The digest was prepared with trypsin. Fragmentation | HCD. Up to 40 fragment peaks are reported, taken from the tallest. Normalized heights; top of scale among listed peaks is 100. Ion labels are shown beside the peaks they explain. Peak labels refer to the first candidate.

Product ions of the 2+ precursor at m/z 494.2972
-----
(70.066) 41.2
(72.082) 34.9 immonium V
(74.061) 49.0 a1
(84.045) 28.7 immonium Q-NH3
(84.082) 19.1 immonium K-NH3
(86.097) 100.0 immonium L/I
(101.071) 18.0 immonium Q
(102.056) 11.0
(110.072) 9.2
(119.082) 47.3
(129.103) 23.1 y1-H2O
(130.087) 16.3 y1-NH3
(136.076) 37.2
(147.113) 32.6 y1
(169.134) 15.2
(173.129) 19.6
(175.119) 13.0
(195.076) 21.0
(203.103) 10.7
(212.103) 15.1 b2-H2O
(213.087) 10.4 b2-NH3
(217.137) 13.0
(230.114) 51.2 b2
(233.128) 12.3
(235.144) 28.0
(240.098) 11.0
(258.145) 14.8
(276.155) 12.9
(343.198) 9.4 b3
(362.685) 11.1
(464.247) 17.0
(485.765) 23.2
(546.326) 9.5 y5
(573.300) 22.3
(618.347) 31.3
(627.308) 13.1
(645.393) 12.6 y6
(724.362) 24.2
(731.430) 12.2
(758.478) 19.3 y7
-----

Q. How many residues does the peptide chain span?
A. Residues: 9.

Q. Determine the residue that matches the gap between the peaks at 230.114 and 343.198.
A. Gap 113.084: leucine or isoleucine (L/I), residue mass 113.084.

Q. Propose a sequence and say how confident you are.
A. {"TQLVQTVAK": "near certain"}